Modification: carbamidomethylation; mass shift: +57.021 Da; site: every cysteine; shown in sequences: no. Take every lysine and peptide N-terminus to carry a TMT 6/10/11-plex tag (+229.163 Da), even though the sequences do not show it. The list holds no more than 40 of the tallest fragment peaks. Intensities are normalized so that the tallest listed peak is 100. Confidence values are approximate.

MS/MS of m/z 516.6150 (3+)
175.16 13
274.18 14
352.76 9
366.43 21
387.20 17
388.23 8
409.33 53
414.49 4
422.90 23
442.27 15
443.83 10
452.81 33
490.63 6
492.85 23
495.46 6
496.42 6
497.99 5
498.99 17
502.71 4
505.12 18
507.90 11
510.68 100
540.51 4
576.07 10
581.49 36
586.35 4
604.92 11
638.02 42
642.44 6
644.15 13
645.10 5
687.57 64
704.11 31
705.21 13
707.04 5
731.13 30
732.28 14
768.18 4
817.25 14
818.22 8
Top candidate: DMEVLSQEIVR (prob. 99%)
Mods: only the fixed ones | Molecular formula: C63[13C]4H115N16[15N]O22S | Cleavages seen: 7 of 10 | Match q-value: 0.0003 | Protein: GRIP1-associated protein 1 (Gripap1, Q8VD04) | Measured neutral mass: 1546.823 Da | Stretches of unproven order: D1-E3, Q7-E8
Annotation:
175.16 13 y1
274.18 14 y2
352.76 9 ?
366.43 21 y6 2+
387.20 17 y3
388.23 8 ?
409.33 53 b5 2+
414.49 4 ?
422.90 23 y7 2+
442.27 15 ?
443.83 10 b6-H2O 2+
452.81 33 b6 2+
490.63 6 ?
492.85 23 ?
495.46 6 ?
496.42 6 ?
497.99 5 y4-H2O
498.99 17 ?
502.71 4 ?
505.12 18 ?
507.90 11 ?
510.68 100 precursor-H2O 3+
540.51 4 ?
576.07 10 ?
581.49 36 b8 2+
586.35 4 ?
604.92 11 b3
638.02 42 b9 2+
642.44 6 ?
644.15 13 y5
645.10 5 y5 isotope
687.57 64 b10 2+
704.11 31 b4
705.21 13 b4 isotope
707.04 5 ?
731.13 30 y6
732.28 14 y6 isotope
768.18 4 ?
817.25 14 b5
818.22 8 b5 isotope

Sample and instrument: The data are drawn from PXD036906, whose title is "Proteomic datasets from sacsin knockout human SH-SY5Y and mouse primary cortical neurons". Sample species: Mus musculus. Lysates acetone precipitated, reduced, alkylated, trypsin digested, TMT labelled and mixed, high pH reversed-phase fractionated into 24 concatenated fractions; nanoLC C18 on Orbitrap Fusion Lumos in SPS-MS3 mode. Proteins were proteolysed with trypsin. Ions fragmented via CID. The fragment scans are low resolution (about ±0.5 m/z).